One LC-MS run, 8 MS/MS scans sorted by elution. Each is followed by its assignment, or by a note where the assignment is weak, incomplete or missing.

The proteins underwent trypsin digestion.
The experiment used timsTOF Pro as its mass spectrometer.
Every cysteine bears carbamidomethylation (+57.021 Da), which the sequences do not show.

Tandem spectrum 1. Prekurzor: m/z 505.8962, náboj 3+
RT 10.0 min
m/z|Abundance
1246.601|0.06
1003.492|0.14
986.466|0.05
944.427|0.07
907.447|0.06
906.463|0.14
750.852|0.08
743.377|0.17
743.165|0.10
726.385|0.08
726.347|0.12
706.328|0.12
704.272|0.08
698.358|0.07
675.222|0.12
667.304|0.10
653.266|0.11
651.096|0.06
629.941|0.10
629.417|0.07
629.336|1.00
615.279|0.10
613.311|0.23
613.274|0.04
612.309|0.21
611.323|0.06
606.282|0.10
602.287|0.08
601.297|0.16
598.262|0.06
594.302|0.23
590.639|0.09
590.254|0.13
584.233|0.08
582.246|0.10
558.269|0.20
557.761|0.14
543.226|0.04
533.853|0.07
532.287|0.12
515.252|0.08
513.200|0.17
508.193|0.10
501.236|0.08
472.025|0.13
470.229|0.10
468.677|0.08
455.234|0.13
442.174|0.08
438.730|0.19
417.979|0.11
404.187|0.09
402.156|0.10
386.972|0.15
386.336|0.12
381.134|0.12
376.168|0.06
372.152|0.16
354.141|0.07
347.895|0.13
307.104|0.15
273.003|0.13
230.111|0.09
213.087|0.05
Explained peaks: [(532.287, "y4"), (629.336, "y5"), (743.377, "y6"), (1003.492, "y8"), (1246.601, "y10"), (513.200, "b5"), (515.252, "y4-NH3"), (611.323, "y5-H2O"), (612.309, "y5-NH3"), (726.347, "y6-NH3"), (986.466, "y8-NH3"), (557.761, "y9-NH3++"), (615.279, "y10-NH3++")]
Hits:
1. DGPDQPYNPNDRK (0.90)
Elemental formula: C63H94N20O24
Bonds covered: 5 of 12
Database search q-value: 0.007

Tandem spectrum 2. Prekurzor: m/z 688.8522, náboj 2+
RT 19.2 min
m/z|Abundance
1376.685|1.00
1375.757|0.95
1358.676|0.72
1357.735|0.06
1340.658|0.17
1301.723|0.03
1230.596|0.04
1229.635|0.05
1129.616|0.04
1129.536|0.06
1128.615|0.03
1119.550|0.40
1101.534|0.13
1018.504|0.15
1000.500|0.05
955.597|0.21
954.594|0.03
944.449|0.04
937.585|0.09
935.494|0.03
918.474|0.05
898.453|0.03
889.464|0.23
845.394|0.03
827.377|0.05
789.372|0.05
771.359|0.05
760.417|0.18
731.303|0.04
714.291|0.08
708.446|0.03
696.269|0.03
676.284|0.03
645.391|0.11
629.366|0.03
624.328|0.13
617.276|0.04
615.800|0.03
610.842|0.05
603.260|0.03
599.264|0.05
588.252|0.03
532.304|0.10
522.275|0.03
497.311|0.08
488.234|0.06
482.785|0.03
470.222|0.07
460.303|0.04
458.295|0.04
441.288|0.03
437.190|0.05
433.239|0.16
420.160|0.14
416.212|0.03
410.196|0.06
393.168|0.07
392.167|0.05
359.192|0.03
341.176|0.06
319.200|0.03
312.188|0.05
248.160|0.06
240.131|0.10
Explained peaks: [(248.160, "y2"), (319.200, "y3"), (433.239, "y4"), (532.304, "y5"), (645.391, "y6"), (760.417, "y7"), (889.464, "y8"), (1018.504, "y9"), (1119.550, "y10"), (624.328, "y11++"), (359.192, "b3"), (488.234, "b4"), (617.276, "b5"), (845.394, "b7"), (944.449, "b8"), (1129.536, "b10"), (1230.596, "b11"), (615.800, "b11++"), (416.212, "y4-NH3"), (1000.500, "y9-H2O"), (1101.534, "y10-H2O"), (1229.635, "y11-H2O"), (240.131, "b2-H2O"), (341.176, "b3-H2O"), (470.222, "b4-H2O"), (599.264, "b5-H2O"), (714.291, "b6-H2O"), (827.377, "b7-H2O"), (1376.685, "parent")]
Hits:
1. EKTEEDLVNATK (0.99)
Elemental formula: C57H97N15O24
Bonds covered: 11 of 11
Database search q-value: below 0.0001

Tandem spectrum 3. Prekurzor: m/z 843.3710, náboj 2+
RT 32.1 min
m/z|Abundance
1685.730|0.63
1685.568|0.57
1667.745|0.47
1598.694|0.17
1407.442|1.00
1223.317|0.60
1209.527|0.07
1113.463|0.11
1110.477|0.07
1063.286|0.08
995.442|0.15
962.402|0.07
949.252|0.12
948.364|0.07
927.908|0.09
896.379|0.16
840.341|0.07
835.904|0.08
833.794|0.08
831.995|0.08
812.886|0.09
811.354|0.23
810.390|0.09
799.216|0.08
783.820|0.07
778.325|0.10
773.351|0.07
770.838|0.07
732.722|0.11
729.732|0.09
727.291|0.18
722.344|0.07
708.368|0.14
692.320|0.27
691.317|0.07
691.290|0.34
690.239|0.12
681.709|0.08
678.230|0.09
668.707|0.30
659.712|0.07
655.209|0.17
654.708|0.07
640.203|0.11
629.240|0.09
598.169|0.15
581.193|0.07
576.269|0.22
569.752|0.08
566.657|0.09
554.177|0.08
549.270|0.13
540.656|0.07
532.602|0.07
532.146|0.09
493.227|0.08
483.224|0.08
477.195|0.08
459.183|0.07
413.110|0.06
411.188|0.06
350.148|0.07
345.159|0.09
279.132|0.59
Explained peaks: [(493.227, "y5"), (692.320, "y7"), (896.379, "y9"), (995.442, "y10"), (1110.477, "y11"), (1209.527, "y12"), (1598.694, "y15"), (477.195, "b4"), (576.269, "b5"), (691.290, "b6"), (459.183, "b4-H2O"), (1685.730, "parent")]
Hits:
1. SPYEVDVGM[Oxidation]AQGDSSK (0.90)
Elemental formula: C69H108N18O29S
Bonds covered: 7 of 15
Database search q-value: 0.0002

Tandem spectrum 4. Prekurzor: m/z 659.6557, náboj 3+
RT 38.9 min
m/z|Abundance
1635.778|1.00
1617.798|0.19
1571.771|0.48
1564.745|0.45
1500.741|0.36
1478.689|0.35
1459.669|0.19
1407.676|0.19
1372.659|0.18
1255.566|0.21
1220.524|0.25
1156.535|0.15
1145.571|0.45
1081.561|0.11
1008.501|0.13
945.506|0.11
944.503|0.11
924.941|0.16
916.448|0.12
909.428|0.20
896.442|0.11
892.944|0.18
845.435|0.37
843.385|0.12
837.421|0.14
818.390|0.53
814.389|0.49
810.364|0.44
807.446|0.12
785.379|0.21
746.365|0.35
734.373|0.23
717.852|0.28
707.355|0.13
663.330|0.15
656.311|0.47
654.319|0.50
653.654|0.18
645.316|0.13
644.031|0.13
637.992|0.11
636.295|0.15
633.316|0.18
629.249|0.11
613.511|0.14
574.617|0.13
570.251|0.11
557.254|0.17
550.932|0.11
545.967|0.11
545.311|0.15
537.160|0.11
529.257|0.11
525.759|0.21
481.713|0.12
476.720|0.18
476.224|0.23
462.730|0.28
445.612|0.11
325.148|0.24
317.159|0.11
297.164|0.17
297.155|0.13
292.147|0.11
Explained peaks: [(810.364, "y7"), (909.428, "y8"), (1008.501, "y9"), (1145.571, "y10"), (1564.745, "y14"), (1635.778, "y15"), (818.390, "y15++"), (896.442, "y17++"), (924.941, "y18++"), (645.316, "y6-CH4SO"), (746.365, "y7-CH4SO"), (845.435, "y8-CH4SO"), (944.503, "y9-CH4SO"), (1081.561, "y10-CH4SO"), (1500.741, "y14-CH4SO"), (1571.771, "y15-CH4SO"), (1617.798, "y15-H2O"), (892.944, "y18-CH4SO++"), (916.448, "y18-NH3++"), (325.148, "b4-NH3"), (814.389, "b9-H2O"), (476.224, "b10-H2O++"), (476.720, "b10-NH3++"), (525.759, "b11-H2O++"), (653.654, "parent-H2O+++"), (945.506, "y9-CH4SO isotope")]
Hits:
1. QGGVASGFQHVVTNDM[Oxidation]SVK (0.90)
Elemental formula: C83H133N25O29S
Bonds covered: 8 of 18
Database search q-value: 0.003

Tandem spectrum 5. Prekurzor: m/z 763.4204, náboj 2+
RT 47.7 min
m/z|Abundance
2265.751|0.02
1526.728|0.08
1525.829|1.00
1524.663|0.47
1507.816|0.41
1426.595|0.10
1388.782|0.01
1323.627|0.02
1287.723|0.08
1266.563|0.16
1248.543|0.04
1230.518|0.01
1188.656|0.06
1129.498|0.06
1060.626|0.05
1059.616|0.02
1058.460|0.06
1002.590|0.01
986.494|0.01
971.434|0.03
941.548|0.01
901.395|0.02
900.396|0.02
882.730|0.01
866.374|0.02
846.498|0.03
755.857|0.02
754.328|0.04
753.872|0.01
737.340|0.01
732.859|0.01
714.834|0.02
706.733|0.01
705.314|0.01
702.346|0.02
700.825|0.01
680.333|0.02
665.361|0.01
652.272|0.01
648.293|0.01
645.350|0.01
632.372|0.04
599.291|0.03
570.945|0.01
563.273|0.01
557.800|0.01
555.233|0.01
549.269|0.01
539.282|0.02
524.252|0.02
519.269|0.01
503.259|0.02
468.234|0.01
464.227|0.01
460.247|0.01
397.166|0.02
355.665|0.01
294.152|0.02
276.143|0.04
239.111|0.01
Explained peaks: [(632.372, "y6"), (846.498, "y8"), (1002.590, "y10"), (1059.616, "y11"), (1188.656, "y12"), (1287.723, "y13"), (1388.782, "y14"), (239.111, "b2"), (524.252, "b5"), (680.333, "b7"), (1525.829, "parent")]
Hits:
1. HTVEGGVLTLTSVGR (0.90)
Elemental formula: C65H112N20O22
Bonds covered: 7 of 14
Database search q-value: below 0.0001

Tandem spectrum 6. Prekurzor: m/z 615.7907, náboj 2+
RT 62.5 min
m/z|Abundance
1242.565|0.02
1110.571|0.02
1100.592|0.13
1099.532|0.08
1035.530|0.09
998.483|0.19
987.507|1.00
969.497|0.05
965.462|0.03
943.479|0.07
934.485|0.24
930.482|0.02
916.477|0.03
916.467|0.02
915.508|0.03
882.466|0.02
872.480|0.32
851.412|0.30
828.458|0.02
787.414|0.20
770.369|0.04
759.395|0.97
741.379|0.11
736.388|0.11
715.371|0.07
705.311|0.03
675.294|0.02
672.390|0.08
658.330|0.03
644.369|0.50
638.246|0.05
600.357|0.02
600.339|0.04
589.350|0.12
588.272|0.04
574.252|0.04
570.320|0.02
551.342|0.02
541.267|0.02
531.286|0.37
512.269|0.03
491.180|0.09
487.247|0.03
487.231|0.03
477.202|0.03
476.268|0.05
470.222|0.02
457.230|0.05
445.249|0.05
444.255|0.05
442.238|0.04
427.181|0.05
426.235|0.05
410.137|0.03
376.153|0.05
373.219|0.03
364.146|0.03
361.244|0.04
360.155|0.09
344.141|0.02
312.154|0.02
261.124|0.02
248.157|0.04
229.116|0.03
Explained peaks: [(248.157, "y2"), (361.244, "y3"), (476.268, "y4"), (589.350, "y5"), (736.388, "y6"), (851.412, "y7"), (998.483, "y8"), (1099.532, "y9"), (672.390, "y6-CH4SO"), (787.414, "y7-CH4SO"), (934.485, "y8-CH4SO"), (1035.530, "y9-CH4SO"), (541.267, "y9-H2O++")]
Hits:
1. MTFDM[Oxidation]LDLTK (0.90)
Elemental formula: C53H87N11O18S2
Bonds covered: 8 of 9
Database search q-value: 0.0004
Source protein: Sushi domain-containing protein (LOC110509015, A0A8C7RRS6)

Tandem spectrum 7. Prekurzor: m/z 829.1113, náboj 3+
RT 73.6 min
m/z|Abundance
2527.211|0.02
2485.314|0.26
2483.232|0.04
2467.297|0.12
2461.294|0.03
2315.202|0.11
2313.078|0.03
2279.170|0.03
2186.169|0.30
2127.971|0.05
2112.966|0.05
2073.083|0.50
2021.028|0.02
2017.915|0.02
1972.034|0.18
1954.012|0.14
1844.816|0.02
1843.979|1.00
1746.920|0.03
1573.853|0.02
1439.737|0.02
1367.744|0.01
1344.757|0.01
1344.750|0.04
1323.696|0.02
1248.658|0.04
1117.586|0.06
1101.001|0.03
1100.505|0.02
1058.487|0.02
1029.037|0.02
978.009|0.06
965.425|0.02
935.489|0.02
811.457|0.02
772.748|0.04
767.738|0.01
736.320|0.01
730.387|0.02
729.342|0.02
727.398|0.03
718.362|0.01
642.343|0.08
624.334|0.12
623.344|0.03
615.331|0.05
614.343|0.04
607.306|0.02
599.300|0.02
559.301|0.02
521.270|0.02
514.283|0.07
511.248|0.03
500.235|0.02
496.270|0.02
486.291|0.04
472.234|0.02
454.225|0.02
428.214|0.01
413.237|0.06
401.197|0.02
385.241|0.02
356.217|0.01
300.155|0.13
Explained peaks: [(521.270, "y4"), (1117.586, "y10"), (559.301, "y10++"), (623.344, "y11++"), (1344.757, "y12"), (730.387, "y13++"), (1746.920, "y16"), (1843.979, "y17"), (1972.034, "y18"), (2073.083, "y19"), (2186.169, "y20"), (2315.202, "y21"), (300.155, "b3"), (413.237, "b4"), (514.283, "b5"), (642.343, "b6"), (614.343, "y11-H2O++"), (1954.012, "y18-H2O"), (978.009, "y18-NH3++"), (496.270, "b5-H2O"), (624.334, "b6-H2O"), (385.241, "a4"), (486.291, "a5"), (2485.314, "parent"), (356.217, "LEL internal"), (472.234, "ELTQ internal"), (500.235, "PSSLD internal"), (599.300, "PSSLDV internal")]
Hits:
1. GLELTQPSSLDVKPGESLIITCK (0.99)
Elemental formula: C108H185N27O37S
Bonds covered: 11 of 22
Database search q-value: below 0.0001
Source protein: Ig-like domain-containing protein (A0A8C7Q0T9)

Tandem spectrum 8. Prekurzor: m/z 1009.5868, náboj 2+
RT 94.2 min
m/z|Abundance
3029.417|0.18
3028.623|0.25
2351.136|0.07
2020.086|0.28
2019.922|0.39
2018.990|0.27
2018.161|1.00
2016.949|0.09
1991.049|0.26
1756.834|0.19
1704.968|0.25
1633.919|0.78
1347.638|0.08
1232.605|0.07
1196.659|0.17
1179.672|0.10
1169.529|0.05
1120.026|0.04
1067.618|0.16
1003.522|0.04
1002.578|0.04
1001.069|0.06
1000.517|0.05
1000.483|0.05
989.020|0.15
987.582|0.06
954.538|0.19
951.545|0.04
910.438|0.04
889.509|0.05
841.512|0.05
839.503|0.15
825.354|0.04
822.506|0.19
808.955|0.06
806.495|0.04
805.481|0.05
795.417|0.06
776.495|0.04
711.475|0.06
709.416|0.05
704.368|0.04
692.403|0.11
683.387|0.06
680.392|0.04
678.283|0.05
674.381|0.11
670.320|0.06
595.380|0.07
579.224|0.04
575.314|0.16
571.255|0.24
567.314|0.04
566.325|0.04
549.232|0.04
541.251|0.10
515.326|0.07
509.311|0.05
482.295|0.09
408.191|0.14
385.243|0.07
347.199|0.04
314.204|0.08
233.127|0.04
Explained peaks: [(515.326, "y4"), (839.503, "y7"), (954.538, "y8"), (1067.618, "y9"), (1196.659, "y10"), (1633.919, "y14"), (1704.968, "y15"), (314.204, "b3"), (385.243, "b4"), (482.295, "b5"), (595.380, "b6"), (709.416, "b7"), (822.506, "b8"), (951.545, "b9"), (1179.672, "b11"), (808.955, "y14-NH3++"), (692.403, "b7-NH3"), (805.481, "b8-NH3"), (1001.069, "parent-NH3++"), (2018.161, "parent"), (566.325, "PNIQI internal"), (567.314, "PLNLE internal"), (680.392, "PLNLEI internal")]
Hits:
1. SLLAPLNLEIDPNIQIVR (0.75)
2. SLLAPLNLEIDPNIQVIR (0.15)